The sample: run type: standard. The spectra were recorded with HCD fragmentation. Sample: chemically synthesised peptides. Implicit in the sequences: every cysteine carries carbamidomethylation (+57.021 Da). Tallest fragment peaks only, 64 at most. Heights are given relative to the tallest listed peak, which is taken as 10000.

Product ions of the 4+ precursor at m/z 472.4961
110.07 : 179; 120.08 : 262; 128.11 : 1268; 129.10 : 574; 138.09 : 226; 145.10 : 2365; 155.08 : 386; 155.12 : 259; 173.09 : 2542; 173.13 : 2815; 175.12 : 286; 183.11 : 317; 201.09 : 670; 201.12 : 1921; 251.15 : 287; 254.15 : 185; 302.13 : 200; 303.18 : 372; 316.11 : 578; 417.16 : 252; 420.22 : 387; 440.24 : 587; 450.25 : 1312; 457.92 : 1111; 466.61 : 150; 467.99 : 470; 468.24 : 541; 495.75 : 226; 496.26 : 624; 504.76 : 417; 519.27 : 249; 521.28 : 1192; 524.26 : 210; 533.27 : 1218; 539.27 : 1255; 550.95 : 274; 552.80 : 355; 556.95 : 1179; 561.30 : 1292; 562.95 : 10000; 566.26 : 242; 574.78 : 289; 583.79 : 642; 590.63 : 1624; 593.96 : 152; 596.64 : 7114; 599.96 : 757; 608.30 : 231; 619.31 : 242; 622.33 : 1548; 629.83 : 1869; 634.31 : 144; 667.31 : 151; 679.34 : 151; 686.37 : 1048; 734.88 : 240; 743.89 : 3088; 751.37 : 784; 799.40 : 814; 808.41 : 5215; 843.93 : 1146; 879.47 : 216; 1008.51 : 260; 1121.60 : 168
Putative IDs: {"VTAEDLHLEKETAFQR": 0.99}
Precursor error: +1.0 ppm | Intensity explained: 82% | Measured neutral mass: 1885.955 Da
Matched peaks:
110.07 : 179 [immonium H]; 120.08 : 262 [immonium F]; 128.11 : 1268 [unknown]; 129.10 : 574 [unknown]; 138.09 : 226 [unknown]; 145.10 : 2365 [internal TA-28]; 155.08 : 386 [internal TA-18]; 155.12 : 259 [unknown]; 173.09 : 2542 [internal TA]; 173.13 : 2815 [a2]; 175.12 : 286 [y1]; 183.11 : 317 [b2-18]; 201.09 : 670 [internal AE]; 201.12 : 1921 [b2]; 251.15 : 287 [internal LH]; 254.15 : 185 [b3-18]; 302.13 : 200 [internal TAE]; 303.18 : 372 [y2]; 316.11 : 578 [internal AED]; 417.16 : 252 [internal TAED]; 420.22 : 387 [y10^3]; 440.24 : 587 [unknown]; 450.25 : 1312 [y3]; 457.92 : 1111 [y11^3]; 466.61 : 150 [unknown]; 467.99 : 470 [p-18^4]; 468.24 : 541 [p-17^4]; 495.75 : 226 [unknown]; 496.26 : 624 [y12^3]; 504.76 : 417 [b9^2]; 519.27 : 249 [unknown]; 521.28 : 1192 [y4]; 524.26 : 210 [unknown]; 533.27 : 1218 [unknown]; 539.27 : 1255 [y13^3]; 550.95 : 274 [unknown]; 552.80 : 355 [unknown]; 556.95 : 1179 [unknown]; 561.30 : 1292 [y9^2]; 562.95 : 10000 [y14^3]; 566.26 : 242 [unknown]; 574.78 : 289 [unknown]; 583.79 : 642 [unknown]; 590.63 : 1624 [unknown]; 593.96 : 152 [unknown]; 596.64 : 7114 [y15^3]; 599.96 : 757 [unknown]; 608.30 : 231 [unknown]; 619.31 : 242 [unknown]; 622.33 : 1548 [y5]; 629.83 : 1869 [y10^2]; 634.31 : 144 [unknown]; 667.31 : 151 [unknown]; 679.34 : 151 [unknown]; 686.37 : 1048 [y11^2]; 734.88 : 240 [y12-18^2]; 743.89 : 3088 [y12^2]; 751.37 : 784 [y6]; 799.40 : 814 [y13-18^2]; 808.41 : 5215 [y13^2]; 843.93 : 1146 [y14^2]; 879.47 : 216 [unknown]; 1008.51 : 260 [unknown]; 1121.60 : 168 [y9]